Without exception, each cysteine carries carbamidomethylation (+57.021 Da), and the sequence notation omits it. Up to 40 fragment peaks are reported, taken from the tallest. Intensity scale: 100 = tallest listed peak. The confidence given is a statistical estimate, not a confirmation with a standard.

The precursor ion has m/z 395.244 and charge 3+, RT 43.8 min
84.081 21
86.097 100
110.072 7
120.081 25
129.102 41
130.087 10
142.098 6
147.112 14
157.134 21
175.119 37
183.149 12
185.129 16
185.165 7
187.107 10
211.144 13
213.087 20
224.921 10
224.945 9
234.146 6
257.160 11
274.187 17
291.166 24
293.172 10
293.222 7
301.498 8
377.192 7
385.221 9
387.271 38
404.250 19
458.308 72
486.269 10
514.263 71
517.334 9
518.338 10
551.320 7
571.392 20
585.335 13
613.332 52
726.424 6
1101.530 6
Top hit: IRDEVLALVR
Certainty: 0.99
Alternative assignments: -
Mods: none; Formula: C52H94N16O15; Calculated monoisotopic mass: 1182.7085 Da; Share of listed intensity explained: 61%; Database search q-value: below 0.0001; Organism: Streptomyces peucetius; Observed mass: 1182.710 Da
Fragment matches:
175.119  y1
274.187  y2
387.271  y3
458.308  y4
571.392  y5
385.221  b3
514.263  b4
613.332  b5
726.424  b6
257.160  y2-NH3
486.269  a4
585.335  a5
157.134  int. LA-CO
185.129  int. LA
86.097  immonium L/I

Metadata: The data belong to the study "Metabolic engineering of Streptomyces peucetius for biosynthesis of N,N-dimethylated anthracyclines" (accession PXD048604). Biological source: Streptomyces peucetius subsp. caesius. The industrial Streptomyces peucetius strain G001 was engineered with aclarubicin and rhodomycin pathway genes and a dnrS deletion to produce N,N-dimethylated anthracyclines. Label-free quantitative proteomics of the engineered strain MAG304, grown in E1 medium and harvested after 2, 3 or 4 days, was used to check whether the P450 DoxA is abundant enough. The peptides come from proteins digested with trypsin. Acquired on Q Exactive HF with HCD.